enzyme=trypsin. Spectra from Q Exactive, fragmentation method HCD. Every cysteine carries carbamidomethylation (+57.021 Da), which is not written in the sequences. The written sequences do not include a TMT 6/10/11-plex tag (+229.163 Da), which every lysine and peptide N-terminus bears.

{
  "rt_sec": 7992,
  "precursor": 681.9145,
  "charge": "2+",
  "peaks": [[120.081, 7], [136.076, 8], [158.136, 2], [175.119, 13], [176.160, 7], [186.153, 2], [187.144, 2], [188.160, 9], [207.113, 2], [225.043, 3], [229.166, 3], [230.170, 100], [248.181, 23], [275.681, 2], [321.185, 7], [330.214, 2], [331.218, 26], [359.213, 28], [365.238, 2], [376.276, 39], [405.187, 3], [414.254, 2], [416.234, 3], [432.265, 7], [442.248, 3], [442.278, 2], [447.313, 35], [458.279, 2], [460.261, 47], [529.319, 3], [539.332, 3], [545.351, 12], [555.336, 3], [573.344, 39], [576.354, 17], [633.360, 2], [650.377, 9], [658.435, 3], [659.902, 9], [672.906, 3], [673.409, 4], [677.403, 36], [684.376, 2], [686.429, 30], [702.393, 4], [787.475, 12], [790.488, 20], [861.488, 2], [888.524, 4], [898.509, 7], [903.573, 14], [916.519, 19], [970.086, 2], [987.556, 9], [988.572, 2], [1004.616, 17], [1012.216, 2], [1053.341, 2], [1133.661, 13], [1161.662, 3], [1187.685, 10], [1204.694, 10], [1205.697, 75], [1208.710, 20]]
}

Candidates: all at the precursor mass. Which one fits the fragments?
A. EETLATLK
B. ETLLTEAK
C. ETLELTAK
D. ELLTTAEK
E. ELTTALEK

Selected: B, ETLLTEAK.

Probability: 99%
Assignments: 230.170: tag ion, 460.261: b2, 573.344: b3, 376.276: y1, 677.403: y4, 447.313: y2, 686.429: b4, 359.213: b1, 331.218: a1, 790.488: y5, 916.519: b6, 576.354: y3, 1004.616: y7, 903.573: y6, 787.475: b5, 545.351: a3, 987.556: b7, 898.509: b6-H2O, 432.265: a2, 888.524: a6, 673.409: parent-NH3^2+, 658.435: a4, 672.906: parent-H2O^2+, 555.336: b3-H2O, 442.248: b2-H2O